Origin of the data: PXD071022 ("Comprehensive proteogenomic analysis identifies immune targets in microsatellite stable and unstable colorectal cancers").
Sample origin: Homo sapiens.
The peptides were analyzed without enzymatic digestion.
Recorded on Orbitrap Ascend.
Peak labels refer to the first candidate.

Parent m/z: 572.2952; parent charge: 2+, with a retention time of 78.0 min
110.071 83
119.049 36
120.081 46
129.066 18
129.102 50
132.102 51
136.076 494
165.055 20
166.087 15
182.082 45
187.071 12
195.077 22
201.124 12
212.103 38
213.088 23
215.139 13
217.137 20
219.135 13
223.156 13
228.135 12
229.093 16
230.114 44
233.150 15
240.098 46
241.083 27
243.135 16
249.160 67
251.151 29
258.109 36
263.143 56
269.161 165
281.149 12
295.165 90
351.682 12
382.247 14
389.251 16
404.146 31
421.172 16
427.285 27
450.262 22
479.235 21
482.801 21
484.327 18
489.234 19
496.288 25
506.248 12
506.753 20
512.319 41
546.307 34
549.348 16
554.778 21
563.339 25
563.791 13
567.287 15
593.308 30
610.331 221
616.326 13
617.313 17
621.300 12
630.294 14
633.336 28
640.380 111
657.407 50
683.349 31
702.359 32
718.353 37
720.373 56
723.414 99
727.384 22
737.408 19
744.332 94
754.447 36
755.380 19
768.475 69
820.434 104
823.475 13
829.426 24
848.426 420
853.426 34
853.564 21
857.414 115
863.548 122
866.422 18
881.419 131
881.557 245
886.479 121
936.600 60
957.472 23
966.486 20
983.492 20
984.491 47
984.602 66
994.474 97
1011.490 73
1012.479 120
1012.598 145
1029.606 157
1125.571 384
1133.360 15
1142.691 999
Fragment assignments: 110.071 [imm. H] | 132.102 [y1] | 136.076 [imm. Y] | 230.114 [a2] | 240.098 [b2-H2O] | 241.083 [b2-NH3] | 251.151 [y2-H2O] | 258.109 [b2] | 269.161 [y2] | 382.247 [y3] | 404.146 [b3-NH3] | 421.172 [b3] | 479.235 [int(NNIH)] | 496.288 [y4] | 593.308 [y5-NH3] | 610.331 [y5] | 630.294 [b5-H2O] | 723.414 [y6] | 744.332 [b6-H2O] | 857.414 [b7-H2O] | 886.479 [y7] | 984.491 [a8] | 994.474 [b8-H2O] | 1012.479 [b8]
Proposed sequence: QEYINNIHL
ID confidence: 99%
Monoisotopic mass: 1142.5720 Da | Precursor error: +3.3 ppm | Share of listed intensity explained: 30% | Bond coverage: 7 of 8 | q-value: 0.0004 | Residues the ladder does not order: Q1-E2